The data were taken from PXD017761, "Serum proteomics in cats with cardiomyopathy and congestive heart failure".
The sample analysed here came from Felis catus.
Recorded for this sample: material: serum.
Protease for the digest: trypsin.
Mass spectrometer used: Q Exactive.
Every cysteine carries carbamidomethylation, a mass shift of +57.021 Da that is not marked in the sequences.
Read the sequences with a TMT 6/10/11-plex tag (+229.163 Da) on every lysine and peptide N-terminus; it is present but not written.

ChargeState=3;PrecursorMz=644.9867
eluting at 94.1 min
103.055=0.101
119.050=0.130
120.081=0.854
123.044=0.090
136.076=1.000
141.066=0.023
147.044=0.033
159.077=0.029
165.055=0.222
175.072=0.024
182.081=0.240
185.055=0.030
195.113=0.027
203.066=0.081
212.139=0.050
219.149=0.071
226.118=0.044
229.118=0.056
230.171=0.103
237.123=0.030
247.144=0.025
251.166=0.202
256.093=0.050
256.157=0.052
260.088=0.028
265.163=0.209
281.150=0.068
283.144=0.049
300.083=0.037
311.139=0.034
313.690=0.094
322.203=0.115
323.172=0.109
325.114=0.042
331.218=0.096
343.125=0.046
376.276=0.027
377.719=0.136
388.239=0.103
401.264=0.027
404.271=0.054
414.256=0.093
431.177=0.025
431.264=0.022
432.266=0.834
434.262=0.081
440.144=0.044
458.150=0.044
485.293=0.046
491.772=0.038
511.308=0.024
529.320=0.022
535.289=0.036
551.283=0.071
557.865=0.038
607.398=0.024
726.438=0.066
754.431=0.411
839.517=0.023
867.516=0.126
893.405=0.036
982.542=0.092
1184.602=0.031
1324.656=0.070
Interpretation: TTPPQLDSDGTYFVY
Match probability: 0.99
Formula: C86[13C]4H130N17[15N]O29
Precursor error: +1.4 ppm
Intensity explained: 69%
Bonds covered: 9 of 14
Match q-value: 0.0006
Stretches of unproven order: P4-Q5, S8-D9, G10-F13
Peaks accounted for:
m/z 120.081: Imm-F
m/z 136.076: Imm-Y
m/z 141.066: internal GT-H2O
m/z 159.077: internal GT
m/z 175.072: internal DS-CO
m/z 182.081: y(1)+
m/z 185.055: internal DS-H2O
m/z 195.113: internal PP
m/z 203.066: internal DS
m/z 219.149: internal FV-CO
m/z 226.118: internal PQ
m/z 229.118: internal LD
m/z 230.171: tag ion
m/z 247.144: internal FV
m/z 260.088: internal SDG
m/z 281.150: y(2)+
m/z 283.144: internal YF-CO
m/z 311.139: internal YF
m/z 323.172: internal PPQ
m/z 331.218: b(1)+
m/z 404.271: a(2)+
m/z 414.256: b(2)-H2O+
m/z 431.177: internal LDSD
m/z 432.266: b(2)+
m/z 511.308: b(3)-H2O+
m/z 529.320: b(3)+
m/z 551.283: internal PPQLD
m/z 726.438: a(5)+
m/z 754.431: b(5)+
m/z 839.517: a(6)+
m/z 867.516: b(6)+
m/z 982.542: b(7)+
m/z 1184.602: b(9)+
m/z 1324.656: b(11)-H2O+